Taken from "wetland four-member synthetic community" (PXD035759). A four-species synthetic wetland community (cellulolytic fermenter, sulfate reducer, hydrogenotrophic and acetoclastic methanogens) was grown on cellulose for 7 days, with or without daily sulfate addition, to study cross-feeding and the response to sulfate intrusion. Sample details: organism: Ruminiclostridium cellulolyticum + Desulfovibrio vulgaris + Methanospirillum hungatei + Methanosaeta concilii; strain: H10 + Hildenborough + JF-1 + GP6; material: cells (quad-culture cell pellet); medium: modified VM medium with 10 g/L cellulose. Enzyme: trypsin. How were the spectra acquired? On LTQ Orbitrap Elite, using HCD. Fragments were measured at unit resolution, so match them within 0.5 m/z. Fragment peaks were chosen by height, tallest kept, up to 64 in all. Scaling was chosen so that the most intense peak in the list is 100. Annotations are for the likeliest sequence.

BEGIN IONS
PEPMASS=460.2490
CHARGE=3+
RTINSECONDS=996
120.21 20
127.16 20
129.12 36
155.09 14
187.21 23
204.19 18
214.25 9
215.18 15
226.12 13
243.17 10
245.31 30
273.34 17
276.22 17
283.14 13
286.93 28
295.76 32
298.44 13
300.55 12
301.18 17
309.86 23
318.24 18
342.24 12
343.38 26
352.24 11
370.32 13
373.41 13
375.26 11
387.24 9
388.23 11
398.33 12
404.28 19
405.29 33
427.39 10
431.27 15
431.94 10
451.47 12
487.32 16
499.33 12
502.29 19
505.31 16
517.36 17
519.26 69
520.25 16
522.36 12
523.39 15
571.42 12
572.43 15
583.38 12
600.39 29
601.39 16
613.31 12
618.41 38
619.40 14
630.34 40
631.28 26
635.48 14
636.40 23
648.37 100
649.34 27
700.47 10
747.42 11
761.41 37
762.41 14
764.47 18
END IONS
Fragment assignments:
129.12 y1-H2O
187.21 y2-NH3
204.19 y2
276.22 b2
309.86 b5(2+)
318.24 y3
387.24 b3-NH3 or y4-H2O
388.23 y4-NH3
404.28 b3
405.29 y4
431.94 y8(2+)
499.33 b4-H2O
502.29 y5-NH3
517.36 b4
519.26 y5
520.25 y5+i
600.39 b5-H2O
618.41 b5
619.40 b5+i
648.37 y6
649.34 y6+i
761.41 y7
762.41 y7+i
Proposed sequence: FKQITIENSNGK, probability 99%
Molecular formula: C60H99N17O20; Precursor mass error: -0.0 ppm; Explained intensity: 48%; Source protein: Uncharacterized protein (Ccel_0254, B8I561); Position in protein: 213-224; Species: Ruminiclostridium cellulolyticum; Precursor neutral mass: 1377.725 Da; Order not shown by the fragments: F1-K2, G11-K12